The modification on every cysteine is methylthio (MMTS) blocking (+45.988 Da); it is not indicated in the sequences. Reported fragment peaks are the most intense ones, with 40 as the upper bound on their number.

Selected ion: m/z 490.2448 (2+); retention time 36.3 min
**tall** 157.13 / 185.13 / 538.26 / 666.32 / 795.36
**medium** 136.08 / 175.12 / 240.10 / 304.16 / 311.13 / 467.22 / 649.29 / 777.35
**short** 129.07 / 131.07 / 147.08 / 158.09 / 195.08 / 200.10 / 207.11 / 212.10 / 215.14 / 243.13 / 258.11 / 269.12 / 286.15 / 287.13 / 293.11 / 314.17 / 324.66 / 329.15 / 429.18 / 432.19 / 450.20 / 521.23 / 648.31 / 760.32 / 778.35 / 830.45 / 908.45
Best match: ALEQAYER (prob. 0.99)
Modified residues: none
Precursor error: -2.1 ppm
Cleavages seen: 7 of 7
Protein: Putative rRNA methyltransferase (AXG93_1774s1070, A0A176W1Q6)
Protein's organism: Marchantia polymorpha
Order not fixed by the main ion series: none
Identified fragments: immonium Y = 136.08 | a2 = 157.13 | y1-17 = 158.09 | y1 = 175.12 | b2 = 185.13 | internal QA = 200.10 | internal LE-28 = 215.14 | internal EQ-18 = 240.10 | internal LE = 243.13 | internal EQ = 258.11 | y2-18 = 286.15 | y2-17 = 287.13 | internal YE = 293.11 | y2 = 304.16 | internal EQA-18 = 311.13 | b3 = 314.17 | y5-18^2 = 324.66 | internal EQA = 329.15 | y3-17 = 450.20 | y3 = 467.22 | y4-17 = 521.23 | y4 = 538.26 | y5-18 = 648.31 | y5-17 = 649.29 | y5 = 666.32 | y6-18 = 777.35 | y6 = 795.36 | y7 = 908.45

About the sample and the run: The sample material stems from Marchantia polymorpha. Proteins were cut into peptides with trypsin. Instrument: Orbitrap Exploris 480 (fragmentation by HCD).